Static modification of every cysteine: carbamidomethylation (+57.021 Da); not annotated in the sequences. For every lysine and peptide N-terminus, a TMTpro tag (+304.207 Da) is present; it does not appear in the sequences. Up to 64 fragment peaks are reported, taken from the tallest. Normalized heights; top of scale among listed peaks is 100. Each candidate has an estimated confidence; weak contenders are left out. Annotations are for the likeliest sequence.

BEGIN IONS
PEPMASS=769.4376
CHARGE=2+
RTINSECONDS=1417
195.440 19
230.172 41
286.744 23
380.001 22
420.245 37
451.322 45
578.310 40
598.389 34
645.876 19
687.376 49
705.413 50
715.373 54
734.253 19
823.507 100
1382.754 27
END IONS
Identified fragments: 451.32 (y1 +K), 598.39 (y2 +F), 823.51 (y4 +PQ), 420.25 (b1 +D), 578.31 (b3 +AS), 715.37 (b4 +H), 687.38 (a4)
Rank 1: DASHPQFK [0.98]
Modifications: only the fixed ones
Precursor mass error: +3.9 ppm
Matched intensity: 62%
Bonds covered: 5 of 7
Taxon: Mus musculus
Measured neutral mass: 1536.861 Da
Residues the ladder does not order: A2-S3, P5-Q6

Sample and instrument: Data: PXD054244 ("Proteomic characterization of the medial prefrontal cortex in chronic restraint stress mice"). The sample derives from Mus musculus. Experimental condition: material: medial prefrontal cortex. Protein cleavage by trypsin. For these measurements the instrument was Orbitrap Fusion Lumos.